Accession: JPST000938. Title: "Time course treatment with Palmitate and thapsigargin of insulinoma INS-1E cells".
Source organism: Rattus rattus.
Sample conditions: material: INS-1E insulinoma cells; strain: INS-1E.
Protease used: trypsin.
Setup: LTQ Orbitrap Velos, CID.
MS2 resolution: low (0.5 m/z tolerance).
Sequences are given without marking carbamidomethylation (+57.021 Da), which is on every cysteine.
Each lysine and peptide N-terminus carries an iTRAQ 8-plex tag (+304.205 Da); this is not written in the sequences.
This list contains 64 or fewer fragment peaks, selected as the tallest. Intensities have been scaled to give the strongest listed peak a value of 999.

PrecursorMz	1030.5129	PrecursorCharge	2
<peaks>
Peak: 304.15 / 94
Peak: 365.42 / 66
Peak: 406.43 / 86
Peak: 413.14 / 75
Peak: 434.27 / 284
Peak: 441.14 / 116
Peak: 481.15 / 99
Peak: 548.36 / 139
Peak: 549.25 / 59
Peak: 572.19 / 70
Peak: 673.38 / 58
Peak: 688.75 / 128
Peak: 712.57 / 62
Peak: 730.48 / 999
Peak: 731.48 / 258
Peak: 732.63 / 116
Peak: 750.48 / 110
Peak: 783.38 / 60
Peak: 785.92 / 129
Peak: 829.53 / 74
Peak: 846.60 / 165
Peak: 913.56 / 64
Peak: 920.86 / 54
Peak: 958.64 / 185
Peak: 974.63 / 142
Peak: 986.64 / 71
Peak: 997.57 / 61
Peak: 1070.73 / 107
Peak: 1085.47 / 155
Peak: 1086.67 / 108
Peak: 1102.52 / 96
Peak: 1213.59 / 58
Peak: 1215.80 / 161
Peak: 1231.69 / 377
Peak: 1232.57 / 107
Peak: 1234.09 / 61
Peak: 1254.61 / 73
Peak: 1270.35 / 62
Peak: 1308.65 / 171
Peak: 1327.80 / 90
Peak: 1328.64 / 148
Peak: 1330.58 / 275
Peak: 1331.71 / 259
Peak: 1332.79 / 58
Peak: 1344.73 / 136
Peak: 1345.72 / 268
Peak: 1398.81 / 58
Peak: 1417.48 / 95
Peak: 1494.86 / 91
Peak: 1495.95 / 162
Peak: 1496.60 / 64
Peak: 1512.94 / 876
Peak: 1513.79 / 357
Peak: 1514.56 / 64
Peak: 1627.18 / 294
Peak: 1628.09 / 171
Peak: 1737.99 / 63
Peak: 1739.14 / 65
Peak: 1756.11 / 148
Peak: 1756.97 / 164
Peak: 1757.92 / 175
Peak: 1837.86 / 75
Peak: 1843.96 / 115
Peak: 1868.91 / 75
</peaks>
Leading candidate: ENPALEQEN(+0.98)GQEQLR
ID confidence: 0.99
Formula: C78[13C]7H138N25[15N]O33 | Monoisotopic mass: 2059.0125 Da | Intensity explained: 59% | Backbone bonds with an ion: 9 of 14 | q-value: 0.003 | Precursor neutral mass: 2059.011 Da
Fragment annotation:
a(1)	406.43
b(1)	434.27
b(2)	548.36
b(2) M+1	549.25
y(5)	673.38
y(6)-18	712.57
y(6)	730.48
y(6) M+1	731.48
b(5)	829.53
b(6)	958.64
y(8)	974.63
y(9)-17	1085.47
y(9)	1102.52
y(10)-18	1213.59
b(8)	1215.80
y(10)	1231.69
y(10) M+1	1232.57
y(11)-17	1327.80
b(9)	1330.58
b(9) M+1	1331.71
y(11)	1344.73
y(12)-17	1398.81
y(13)-18	1494.86
y(13)-17	1495.95
y(13)	1512.94
y(13) M+1	1513.79
b(14)-17	1868.91